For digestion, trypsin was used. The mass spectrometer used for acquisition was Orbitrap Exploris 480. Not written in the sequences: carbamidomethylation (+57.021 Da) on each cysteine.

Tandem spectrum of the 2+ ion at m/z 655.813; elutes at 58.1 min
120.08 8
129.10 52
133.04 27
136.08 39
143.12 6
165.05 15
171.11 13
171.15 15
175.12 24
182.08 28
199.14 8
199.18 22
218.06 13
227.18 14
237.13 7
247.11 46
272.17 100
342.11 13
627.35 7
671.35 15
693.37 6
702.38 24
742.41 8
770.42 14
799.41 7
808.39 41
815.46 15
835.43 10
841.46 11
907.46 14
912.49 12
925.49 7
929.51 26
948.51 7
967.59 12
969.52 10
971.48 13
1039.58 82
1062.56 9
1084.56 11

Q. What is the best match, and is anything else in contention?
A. LGSYIHVAAGCY
Probability correct: 0.99

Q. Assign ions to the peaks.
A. 182.08 = y1 | 342.11 = y2 | 171.11 = b2 | 671.35 = b6 | 770.42 = b7 | 841.46 = b8 | 912.49 = b9 | 969.52 = b10 | 143.12 = a2 | 133.04 = imm(C(cam)) | 136.08 = imm(Y)